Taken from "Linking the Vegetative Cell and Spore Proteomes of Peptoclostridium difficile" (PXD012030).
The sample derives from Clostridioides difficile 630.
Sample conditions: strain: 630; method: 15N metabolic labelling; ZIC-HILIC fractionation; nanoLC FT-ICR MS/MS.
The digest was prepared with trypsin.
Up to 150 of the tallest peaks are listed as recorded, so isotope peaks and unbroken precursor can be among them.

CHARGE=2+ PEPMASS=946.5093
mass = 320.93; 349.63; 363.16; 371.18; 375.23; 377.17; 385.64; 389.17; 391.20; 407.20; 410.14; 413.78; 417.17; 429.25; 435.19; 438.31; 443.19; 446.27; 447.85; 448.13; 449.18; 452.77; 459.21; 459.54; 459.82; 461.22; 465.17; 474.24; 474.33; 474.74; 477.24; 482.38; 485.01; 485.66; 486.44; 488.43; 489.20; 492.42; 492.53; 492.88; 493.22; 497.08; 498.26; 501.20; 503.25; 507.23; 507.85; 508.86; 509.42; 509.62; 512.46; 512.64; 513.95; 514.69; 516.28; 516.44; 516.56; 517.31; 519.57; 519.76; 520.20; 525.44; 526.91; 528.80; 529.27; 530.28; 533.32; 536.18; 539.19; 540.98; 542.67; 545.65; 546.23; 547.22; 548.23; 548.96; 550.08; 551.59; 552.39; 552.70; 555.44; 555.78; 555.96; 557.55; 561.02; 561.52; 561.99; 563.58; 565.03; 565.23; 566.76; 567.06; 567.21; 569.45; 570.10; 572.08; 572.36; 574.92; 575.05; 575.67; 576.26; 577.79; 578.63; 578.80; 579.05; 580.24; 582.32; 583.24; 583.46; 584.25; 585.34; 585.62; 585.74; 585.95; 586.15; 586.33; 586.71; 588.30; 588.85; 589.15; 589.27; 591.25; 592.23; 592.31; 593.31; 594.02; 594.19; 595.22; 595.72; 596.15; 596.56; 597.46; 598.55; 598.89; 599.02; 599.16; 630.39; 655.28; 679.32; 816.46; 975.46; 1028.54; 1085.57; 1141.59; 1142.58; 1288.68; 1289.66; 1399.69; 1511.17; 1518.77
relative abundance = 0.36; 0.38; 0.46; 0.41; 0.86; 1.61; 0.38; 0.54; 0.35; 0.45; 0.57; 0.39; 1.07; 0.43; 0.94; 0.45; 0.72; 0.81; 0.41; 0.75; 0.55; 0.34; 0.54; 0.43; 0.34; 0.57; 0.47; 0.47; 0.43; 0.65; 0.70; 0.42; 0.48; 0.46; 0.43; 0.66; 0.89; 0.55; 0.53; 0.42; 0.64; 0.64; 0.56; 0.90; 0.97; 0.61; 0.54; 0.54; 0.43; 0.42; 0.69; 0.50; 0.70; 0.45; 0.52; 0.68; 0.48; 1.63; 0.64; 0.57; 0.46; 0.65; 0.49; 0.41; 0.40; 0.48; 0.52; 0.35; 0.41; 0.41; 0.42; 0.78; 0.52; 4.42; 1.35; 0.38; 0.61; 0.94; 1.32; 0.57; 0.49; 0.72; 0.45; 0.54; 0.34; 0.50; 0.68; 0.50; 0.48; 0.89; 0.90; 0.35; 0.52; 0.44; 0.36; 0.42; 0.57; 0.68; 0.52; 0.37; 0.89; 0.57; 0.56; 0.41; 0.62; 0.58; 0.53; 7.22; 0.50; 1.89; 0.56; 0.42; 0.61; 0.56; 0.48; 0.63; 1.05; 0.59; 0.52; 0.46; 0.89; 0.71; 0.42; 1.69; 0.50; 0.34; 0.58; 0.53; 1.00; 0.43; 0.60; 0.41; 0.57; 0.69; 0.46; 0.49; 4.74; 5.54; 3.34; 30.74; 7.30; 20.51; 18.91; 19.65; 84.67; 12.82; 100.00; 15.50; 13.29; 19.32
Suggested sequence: FLITQFGGPN[Deamidated]GELAASLR
Estimated confidence: probable, 90%
Elemental formula: C86H134N22O26 | Calculated monoisotopic mass: 1890.9840 Da | Organism: Clostridioides difficile | Measured neutral mass: 1891.004 Da | Order not shown by the fragments: F1-I3, T4-Q5, P9-N10, G11-E12, S16-R18
Fragment annotation:
ion	m/z
y3	375.23
y4	446.27
y5	517.31
y6	630.39
y8	816.46
y10	1028.54
y11	1085.57
y12	1142.58
y13	1289.66
y15	1518.77
y4-NH3	429.25
y14-H2O	1399.69
b5-H2O	585.34
b5-NH3	586.33